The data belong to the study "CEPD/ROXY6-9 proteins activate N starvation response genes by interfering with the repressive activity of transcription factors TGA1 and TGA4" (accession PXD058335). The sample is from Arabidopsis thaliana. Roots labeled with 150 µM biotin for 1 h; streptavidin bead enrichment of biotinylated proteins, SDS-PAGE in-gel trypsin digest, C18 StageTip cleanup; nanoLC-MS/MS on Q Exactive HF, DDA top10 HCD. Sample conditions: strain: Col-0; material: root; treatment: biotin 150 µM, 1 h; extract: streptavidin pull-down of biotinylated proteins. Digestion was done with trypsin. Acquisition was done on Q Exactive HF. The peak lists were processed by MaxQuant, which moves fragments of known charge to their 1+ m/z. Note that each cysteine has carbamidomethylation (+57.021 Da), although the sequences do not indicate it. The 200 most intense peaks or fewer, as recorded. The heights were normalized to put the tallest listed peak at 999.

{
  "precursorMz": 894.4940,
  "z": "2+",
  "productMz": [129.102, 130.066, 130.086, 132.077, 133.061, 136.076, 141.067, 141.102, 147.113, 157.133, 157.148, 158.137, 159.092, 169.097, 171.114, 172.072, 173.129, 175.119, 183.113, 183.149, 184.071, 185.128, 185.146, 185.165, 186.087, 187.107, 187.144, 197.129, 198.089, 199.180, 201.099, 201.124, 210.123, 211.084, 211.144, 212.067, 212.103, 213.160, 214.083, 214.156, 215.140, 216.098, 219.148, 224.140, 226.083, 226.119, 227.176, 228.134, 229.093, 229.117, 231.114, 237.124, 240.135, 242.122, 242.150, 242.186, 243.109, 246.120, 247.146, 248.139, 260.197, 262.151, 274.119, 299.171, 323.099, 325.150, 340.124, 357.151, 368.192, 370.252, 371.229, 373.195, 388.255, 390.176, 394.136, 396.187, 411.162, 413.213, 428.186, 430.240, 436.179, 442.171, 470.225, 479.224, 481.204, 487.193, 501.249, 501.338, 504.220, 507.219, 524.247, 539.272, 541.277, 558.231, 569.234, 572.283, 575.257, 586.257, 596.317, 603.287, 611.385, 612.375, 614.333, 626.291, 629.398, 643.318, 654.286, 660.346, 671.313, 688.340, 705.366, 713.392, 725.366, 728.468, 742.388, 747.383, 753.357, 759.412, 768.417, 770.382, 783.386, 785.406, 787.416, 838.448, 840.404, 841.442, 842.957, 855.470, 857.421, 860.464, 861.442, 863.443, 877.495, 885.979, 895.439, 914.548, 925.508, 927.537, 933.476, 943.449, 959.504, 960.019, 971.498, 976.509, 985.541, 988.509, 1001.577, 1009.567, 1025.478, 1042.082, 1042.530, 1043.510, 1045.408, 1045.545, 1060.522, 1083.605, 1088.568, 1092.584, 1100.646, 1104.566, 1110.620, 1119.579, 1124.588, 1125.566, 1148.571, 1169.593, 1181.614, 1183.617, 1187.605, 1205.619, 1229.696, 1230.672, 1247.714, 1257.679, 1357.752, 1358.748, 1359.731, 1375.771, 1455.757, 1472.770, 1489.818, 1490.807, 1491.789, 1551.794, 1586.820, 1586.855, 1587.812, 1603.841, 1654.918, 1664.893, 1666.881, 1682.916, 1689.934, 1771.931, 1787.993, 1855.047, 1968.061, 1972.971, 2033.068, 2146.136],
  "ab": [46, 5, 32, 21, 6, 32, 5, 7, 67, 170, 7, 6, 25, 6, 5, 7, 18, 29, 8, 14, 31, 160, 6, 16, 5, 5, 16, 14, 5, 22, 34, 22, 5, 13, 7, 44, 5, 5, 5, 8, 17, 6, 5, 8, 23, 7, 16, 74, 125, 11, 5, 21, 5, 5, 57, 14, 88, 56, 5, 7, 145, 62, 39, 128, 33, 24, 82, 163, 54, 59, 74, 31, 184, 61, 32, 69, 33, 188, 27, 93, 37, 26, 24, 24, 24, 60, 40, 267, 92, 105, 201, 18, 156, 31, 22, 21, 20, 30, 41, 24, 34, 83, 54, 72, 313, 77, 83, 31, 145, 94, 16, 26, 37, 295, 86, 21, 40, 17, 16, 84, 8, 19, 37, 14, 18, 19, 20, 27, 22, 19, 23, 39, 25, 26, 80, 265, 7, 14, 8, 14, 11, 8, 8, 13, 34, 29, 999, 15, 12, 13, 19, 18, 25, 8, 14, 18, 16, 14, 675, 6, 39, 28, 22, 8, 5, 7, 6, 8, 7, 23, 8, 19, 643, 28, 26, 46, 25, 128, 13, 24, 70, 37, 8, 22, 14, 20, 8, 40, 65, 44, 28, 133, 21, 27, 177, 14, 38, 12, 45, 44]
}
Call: ALNNQFVSWVQLQLK
Chance of being right: 99%
Formula: C83H130N22O22
Precursor mass error: +0.2 ppm
Matched intensity: 64%
Ion assignments:
y1-H2O: 129.102
y1-NH3: 130.086
y1: 147.113
a2: 157.133
a2 iso1: 158.137
imm(W): 159.092
internal-VS-H2O: 169.097
b2: 185.128
internal-VS: 187.107
internal-NN-CO: 201.099
internal-QL-CO: 214.156
internal-FV-CO: 219.148
internal-LN: 228.134
internal-NN: 229.093
internal-QL: 242.150
y2-H2O: 242.186
internal-NQ: 243.109
internal-FV: 247.146
y2: 260.197
internal-SW: 274.119
b3: 299.171
internal-NNQ: 357.151
y3-NH3: 371.229
y3: 388.255
internal-NQF: 390.176
b4-NH3: 396.187
b4: 413.213
y4: 501.338
internal-NNQF: 504.220
b5-NH3: 524.247
b5: 541.277
y5-NH3: 612.375
y5: 629.398
a6: 660.346
b6-NH3: 671.313
b6: 688.340
y6: 728.468
a7: 759.412
b7-NH3: 770.382
b7: 787.416
b8-NH3: 857.421
precursor-NH3 2+: 885.979
y7: 914.548
y8: 1001.577
b9: 1060.522
y9: 1100.646
y10-H2O: 1229.696
y10: 1247.714
y11-H2O: 1357.752
y11-NH3: 1358.748
y11: 1375.771
y12: 1489.818
y13-NH3: 1586.820
y13-NH3 iso1: 1587.812